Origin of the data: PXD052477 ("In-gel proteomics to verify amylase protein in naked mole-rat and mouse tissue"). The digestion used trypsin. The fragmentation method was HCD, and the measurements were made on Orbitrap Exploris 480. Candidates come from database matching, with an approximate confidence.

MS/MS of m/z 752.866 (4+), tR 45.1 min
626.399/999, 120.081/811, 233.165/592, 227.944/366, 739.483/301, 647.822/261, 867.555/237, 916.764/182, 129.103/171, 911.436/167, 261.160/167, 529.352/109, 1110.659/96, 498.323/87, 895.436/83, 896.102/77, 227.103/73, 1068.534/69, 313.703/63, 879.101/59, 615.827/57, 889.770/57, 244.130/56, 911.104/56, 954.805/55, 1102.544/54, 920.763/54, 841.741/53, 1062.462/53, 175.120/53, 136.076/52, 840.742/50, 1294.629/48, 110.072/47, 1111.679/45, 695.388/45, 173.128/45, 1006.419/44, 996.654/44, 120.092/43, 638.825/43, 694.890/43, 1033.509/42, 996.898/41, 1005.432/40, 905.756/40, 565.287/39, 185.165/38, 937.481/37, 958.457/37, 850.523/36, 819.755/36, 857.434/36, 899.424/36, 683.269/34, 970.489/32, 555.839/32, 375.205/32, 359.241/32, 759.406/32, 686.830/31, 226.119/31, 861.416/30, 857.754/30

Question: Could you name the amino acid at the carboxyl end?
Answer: R, that is, arginine.

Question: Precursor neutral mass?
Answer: The neutral mass is 3007.435 Da, from (m/z − 1.00728) × 4.

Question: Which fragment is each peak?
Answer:
* 175.120 = y1 +R
* 359.241 = y3 +IA
* 529.352 = y5 +GI
* 626.399 = y6 +P
* 313.703 = y6++
* 739.483 = y7 +L
* 867.555 = y8 +Q
* 498.323 = y9++ +K
* 1110.659 = y10 +D
* 555.839 = y10++
* 694.890 = y12++ +FM
* 759.406 = y13++ +E
* 1033.509 = y17++
* 840.742 = y21+++
* 916.764 = y23+++ +NN
* 261.160 = b2 +FL
* 375.205 = b3 +N
* 850.523 = y8-NH3
* 1062.462 = b17-H2O++
* 233.165 = a2
* 244.130 = int. DK
* 110.072 = H immonium
* 120.081 = F immonium
* 695.388 = y12++ 13C

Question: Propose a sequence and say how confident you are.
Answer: {"FLNNSTEHQC(cam)M(ox)LEFMDKQLPGIIAR": "confident, 98%"}